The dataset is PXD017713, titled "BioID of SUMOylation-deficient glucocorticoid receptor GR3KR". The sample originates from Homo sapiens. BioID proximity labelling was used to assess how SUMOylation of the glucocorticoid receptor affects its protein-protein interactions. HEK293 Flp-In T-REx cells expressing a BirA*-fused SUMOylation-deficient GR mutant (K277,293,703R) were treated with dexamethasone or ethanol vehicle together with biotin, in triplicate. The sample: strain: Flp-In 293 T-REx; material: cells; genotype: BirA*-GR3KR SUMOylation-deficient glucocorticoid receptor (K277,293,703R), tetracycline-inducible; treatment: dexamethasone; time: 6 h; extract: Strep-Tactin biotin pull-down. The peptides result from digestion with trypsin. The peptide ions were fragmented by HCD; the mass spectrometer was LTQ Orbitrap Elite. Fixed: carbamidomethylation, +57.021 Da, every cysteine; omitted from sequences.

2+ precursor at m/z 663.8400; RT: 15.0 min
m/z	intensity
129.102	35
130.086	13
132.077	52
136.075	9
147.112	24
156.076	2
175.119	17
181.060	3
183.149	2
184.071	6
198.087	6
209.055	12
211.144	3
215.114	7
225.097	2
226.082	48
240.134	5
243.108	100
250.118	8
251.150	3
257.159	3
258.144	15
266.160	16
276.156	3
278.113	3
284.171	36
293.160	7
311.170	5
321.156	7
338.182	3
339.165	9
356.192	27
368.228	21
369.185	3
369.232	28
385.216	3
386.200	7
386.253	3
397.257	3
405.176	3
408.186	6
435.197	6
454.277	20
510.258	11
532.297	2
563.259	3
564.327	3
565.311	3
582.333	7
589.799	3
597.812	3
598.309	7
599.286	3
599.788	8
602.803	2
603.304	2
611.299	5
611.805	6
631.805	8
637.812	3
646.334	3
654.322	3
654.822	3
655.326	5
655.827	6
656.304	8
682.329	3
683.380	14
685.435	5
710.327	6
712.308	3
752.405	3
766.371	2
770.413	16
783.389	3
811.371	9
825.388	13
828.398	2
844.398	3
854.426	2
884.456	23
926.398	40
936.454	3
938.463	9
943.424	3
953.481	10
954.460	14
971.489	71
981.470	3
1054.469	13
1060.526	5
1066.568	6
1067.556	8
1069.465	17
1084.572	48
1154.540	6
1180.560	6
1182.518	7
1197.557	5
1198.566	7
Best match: NQLSNSTQGLHK (confident, 99%)
Modifications: none; Calculated monoisotopic mass: 1325.6688 Da; Backbone bonds with an ion: 10 of 11; Measured neutral mass: 1325.665 Da
Interpreted peaks: y1 = 147.112, y2 = 284.171, y3 = 397.257, y4 = 454.277, y5 = 582.333, y6 = 683.380, y7 = 770.413, y8 = 884.456, y9 = 971.489, y10 = 1084.572, b2 = 243.108, b3 = 356.192, b11 = 1180.560, y1-H2O = 129.102, y1-NH3 = 130.086, y2-H2O = 266.160, y5-NH3 = 565.311, y7-H2O = 752.405, y9-H2O = 953.481, y9-NH3 = 954.460, y10-H2O = 1066.568, y11-H2O 2+ = 597.812, y11-NH3 2+ = 598.309, b2-H2O = 225.097, b2-NH3 = 226.082, b3-H2O = 338.182, b3-NH3 = 339.165, a2 = 215.114, prec-NH3 2+ = 655.326, int LH = 251.150, prec-NH3 2+ iso1 = 655.827